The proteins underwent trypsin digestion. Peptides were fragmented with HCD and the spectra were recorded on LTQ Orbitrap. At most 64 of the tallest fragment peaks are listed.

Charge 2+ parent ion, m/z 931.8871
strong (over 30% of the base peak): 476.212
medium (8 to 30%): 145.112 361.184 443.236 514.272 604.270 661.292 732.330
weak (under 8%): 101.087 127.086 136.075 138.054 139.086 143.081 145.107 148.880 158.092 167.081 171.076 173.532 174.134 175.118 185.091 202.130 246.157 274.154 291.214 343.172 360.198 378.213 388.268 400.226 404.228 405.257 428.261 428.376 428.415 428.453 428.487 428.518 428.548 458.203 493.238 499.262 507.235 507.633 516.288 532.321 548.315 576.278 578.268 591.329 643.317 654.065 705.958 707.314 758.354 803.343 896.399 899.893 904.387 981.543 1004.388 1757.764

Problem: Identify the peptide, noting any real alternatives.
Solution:
  [iTRAQ4plex]-ESDQGAYTC[Carbamidomethyl]EAM[Oxidation]NAR - 99%

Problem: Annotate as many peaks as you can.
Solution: 136.075 [immonium Y]; 158.092 [y(1)-NH3]; 175.118 [y(1)]; 246.157 [y(2)]; 274.154 [b(1)]; 343.172 [b(2)-H2O]; 360.198 [y(3)]; 361.184 [b(2)]; 443.236 [y(4)-CH4SO]; 458.203 [b(3)-H2O]; 476.212 [b(3)]; 507.235 [y(4)]; 514.272 [y(5)-CH4SO]; 576.278 [a(4)]; 578.268 [y(5)]; 604.270 [b(4)]; 643.317 [y(6)-CH4SO]; 661.292 [b(5)]; 707.314 [y(6)]; 732.330 [b(6)]; 803.343 [y(7)-CH4SO]; 899.893 [p-CH4SO++]

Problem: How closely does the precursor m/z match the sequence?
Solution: The calculated m/z equals 931.8919; accordingly, the error equals -5.2 ppm.